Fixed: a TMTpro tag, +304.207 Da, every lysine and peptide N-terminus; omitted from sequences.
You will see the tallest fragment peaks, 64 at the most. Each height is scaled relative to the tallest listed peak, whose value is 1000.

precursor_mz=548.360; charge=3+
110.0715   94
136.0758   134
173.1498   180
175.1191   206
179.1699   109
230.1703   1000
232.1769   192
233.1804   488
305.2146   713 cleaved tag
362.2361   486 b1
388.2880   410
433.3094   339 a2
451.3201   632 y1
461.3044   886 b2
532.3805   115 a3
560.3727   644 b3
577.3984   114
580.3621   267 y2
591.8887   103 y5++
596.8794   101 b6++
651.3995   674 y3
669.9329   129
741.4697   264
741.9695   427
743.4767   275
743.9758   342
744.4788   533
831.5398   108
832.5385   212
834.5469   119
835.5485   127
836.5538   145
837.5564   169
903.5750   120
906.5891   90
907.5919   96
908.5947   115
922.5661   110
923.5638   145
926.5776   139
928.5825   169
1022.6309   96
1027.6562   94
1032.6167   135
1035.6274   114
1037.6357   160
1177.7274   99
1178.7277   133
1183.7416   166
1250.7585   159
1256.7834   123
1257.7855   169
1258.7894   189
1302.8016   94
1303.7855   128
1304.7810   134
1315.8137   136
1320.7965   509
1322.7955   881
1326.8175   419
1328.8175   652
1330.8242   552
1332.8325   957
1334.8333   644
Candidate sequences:
- GVVKAEK, probability 0.99
Mods: only the fixed ones
Formula: C56[13C]21H134N12[15N]6O19
Calculated monoisotopic mass: 1642.0599 Da
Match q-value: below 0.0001
Order not fixed by the main ion series: none

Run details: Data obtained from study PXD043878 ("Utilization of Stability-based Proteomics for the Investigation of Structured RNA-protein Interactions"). Origin (species): Homo sapiens. Experimental condition: strain: LNCaP; material: nuclear lysate. The protein sample was treated with trypsin for digestion. For these measurements the instrument was Orbitrap Exploris 480 and fragmentation was done by HCD.